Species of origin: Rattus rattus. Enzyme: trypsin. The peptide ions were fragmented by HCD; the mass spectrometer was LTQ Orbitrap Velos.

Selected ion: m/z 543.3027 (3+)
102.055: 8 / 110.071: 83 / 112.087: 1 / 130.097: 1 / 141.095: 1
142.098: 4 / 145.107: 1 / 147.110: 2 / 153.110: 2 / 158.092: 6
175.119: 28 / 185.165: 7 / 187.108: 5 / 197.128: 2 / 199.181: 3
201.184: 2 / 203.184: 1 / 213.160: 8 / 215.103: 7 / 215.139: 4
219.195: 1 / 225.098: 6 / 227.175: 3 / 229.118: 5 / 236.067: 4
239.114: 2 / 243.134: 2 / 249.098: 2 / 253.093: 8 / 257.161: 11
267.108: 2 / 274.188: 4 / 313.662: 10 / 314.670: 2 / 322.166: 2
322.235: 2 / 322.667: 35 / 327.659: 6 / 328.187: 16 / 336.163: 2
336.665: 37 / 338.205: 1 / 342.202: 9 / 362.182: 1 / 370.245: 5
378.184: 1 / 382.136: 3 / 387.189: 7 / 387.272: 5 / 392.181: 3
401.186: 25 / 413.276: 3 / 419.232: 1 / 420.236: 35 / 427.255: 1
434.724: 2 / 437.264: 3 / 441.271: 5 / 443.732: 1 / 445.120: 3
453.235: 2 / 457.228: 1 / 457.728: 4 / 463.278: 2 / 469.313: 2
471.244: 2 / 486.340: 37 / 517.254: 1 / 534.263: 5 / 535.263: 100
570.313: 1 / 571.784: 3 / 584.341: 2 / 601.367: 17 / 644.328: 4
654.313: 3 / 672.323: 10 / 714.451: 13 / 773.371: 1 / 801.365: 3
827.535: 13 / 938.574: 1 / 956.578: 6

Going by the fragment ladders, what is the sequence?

The precursor at m/z 543.3027 with charge 3+ has a neutral mass of 1626.886 Da.

The y ladder begins at 19.018 (water plus a proton) and is read from the C-terminus:
y1 175.119: +156.101 = R
y2 274.188: +99.069 = V
y3 387.272: +113.084 = L/I
y4 486.340: +99.068 = V
y5 601.367: +115.027 = D
y6 714.451: +113.084 = L/I
y7 827.535: +113.084 = L/I
y8 956.578: +129.043 = E
Taking the last y ion from MH+ leaves 671.32 = a gap, left open

Here is the b series, read from the N-terminus and starting from a proton (1.007):
b1 420.236: +419.229 = D with the terminal +304.21
b2 535.263: +115.027 = D
b3 672.323: +137.060 = H
b4 801.365: +129.042 = E

The spectrum matches [iTRAQ8plex]-DDHELIDVLVR, whose calculated mass is 1626.888 Da. The mass differences alone cannot distinguish L from I.

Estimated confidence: 99%
Fragment ions: 175.119 is y1; 274.188 is y2; 387.272 is y3; 486.340 is y4; 601.367 is y5; 714.451 is y6; 827.535 is y7; 956.578 is y8; 420.236 is b1; 535.263 is b2; 672.323 is b3; 336.665 is b3 2+; 801.365 is b4; 401.186 is b4 2+; 457.728 is b5 2+; 571.784 is b7 2+; 158.092 is y1-NH3; 257.161 is y2-NH3; 370.245 is y3-NH3; 469.313 is y4-NH3; 584.341 is y5-NH3; 938.574 is y8-H2O; 517.254 is b2-H2O; 654.313 is b3-H2O; 327.659 is b3-H2O 2+; 392.181 is b4-H2O 2+; 644.328 is a3; 773.371 is a4; 185.165 is internal VL-CO; 187.108 is internal DV-CO; 199.181 is internal LI-CO; 213.160 is internal VL; 215.103 is internal DV; 215.139 is internal EL-CO; 225.098 is internal DH-CO; 227.175 is internal LI; 229.118 is internal ID; 239.114 is internal HE-CO; 243.134 is internal EL; 249.098 is internal HE-H2O; 253.093 is internal DH; 267.108 is internal HE; 328.187 is internal IDV; 342.202 is internal LID; 382.136 is internal DHE; 427.255 is internal DVLV; 441.271 is internal LIDV; 471.244 is internal ELID; 102.055 is imm E; 110.071 is imm H; 112.087 is imm R-NH3